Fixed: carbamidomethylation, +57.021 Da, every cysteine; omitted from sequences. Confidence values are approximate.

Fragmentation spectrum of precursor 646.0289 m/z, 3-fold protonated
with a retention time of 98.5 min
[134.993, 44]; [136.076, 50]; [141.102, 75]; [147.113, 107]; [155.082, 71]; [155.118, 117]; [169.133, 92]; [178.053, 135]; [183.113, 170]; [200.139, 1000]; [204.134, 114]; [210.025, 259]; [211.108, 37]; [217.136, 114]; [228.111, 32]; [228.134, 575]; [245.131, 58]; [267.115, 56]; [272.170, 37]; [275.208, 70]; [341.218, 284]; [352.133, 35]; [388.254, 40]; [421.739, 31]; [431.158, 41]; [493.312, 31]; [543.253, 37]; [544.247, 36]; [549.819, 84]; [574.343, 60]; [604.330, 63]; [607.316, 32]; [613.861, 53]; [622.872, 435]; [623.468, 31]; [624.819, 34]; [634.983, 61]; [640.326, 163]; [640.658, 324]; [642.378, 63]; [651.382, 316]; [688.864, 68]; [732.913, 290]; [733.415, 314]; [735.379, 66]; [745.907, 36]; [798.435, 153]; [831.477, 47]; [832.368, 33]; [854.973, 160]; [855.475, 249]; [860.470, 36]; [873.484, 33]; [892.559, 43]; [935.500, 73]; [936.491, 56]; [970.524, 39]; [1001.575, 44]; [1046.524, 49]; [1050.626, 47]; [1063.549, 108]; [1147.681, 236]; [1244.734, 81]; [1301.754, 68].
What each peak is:
136.076  imm(Y)
147.113  y1
155.082  internal GP
200.139  a2
211.108  b2-NH3
217.136  internal LM-CO
228.134  b2
245.131  internal LM
275.208  y2
341.218  b3
352.133  internal MYG
493.312  y4
574.343  y11++
613.861  y12-H2O++
622.872  y12++
642.378  y13-H2O++
651.382  y13++
732.913  y14++
733.415  y14++ isotope
798.435  y15++
854.973  y16++
855.475  y16++ isotope
892.559  y8
1050.626  y10
1147.681  y11
1244.734  y12
1301.754  y13
Match: NILMYGPPGTGKTLFAKK (99%)
Chemical formula: C90H146N22O23S
Precursor mass error: -0.2 ppm
Share of listed intensity explained: 64%
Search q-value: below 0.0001
Taxon: Homo sapiens
Order taken from the database: N1-I2, G9-T10, G11-L14, F15-A16

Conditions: The study's record names Homo sapiens and Mus musculus. Proteins were digested with trypsin. The mass spectrometer was Q Exactive.